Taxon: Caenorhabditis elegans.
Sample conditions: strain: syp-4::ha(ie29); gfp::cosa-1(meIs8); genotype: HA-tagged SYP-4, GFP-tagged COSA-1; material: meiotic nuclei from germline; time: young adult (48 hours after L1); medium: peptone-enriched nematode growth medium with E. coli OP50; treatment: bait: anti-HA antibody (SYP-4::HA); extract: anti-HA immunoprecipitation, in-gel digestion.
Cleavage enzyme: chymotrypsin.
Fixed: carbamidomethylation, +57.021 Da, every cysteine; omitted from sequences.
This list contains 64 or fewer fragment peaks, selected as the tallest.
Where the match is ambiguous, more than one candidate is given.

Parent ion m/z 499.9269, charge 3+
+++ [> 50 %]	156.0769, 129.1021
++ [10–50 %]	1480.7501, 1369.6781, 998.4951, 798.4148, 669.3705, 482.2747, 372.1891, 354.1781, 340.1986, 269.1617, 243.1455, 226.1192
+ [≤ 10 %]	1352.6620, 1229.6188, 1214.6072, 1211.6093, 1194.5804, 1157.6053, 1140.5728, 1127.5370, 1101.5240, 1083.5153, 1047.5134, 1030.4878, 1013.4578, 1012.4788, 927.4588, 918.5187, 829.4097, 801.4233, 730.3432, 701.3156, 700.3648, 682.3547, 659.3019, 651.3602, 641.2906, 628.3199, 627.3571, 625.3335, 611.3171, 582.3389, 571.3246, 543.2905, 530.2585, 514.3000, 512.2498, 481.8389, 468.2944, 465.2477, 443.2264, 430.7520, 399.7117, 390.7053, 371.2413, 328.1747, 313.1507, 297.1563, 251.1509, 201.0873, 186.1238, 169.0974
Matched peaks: 156.0769 y1, 269.1617 y2, 340.1986 y3, 468.2944 y4, 582.3389 y5, 669.3705 y6, 798.4148 y7, 399.7117 y7++, 927.4588 y8, 998.4951 y9, 1127.5370 y10, 628.3199 y11++, 1369.6781 y13, 186.1238 b2, 243.1455 b3, 371.2413 b4, 571.3246 b6, 700.3648 b7, 829.4097 b8, 1030.4878 b10, 1229.6188 b12, 251.1509 y2-H2O, 651.3602 y6-H2O, 390.7053 y7-H2O++, 1352.6620 y13-NH3, 169.0974 b2-NH3, 226.1192 b3-NH3, 482.2747 b5-H2O, 682.3547 b7-H2O, 1012.4788 b10-H2O, 1013.4578 b10-NH3, 1140.5728 b11-H2O, 1211.6093 b12-H2O, 201.0873 internal EA, 372.1891 internal GGKE
Call: KGGKEAEESNKALH
ID confidence: 99%
Chemical formula: C62H104N20O23 | Calculated monoisotopic mass: 1496.7583 Da | Mass error: +0.4 ppm | Explained intensity: 64% | Bonds covered: 13 of 13 | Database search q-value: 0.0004 | Protein match: Probable delta-1-pyrroline-5-carboxylate synthase (alh-13, P54889) | Organism: Caenorhabditis elegans | Precursor neutral mass: 1496.759 Da | Peptide ends: one end was not made by the enzyme | Stretches of unproven order: none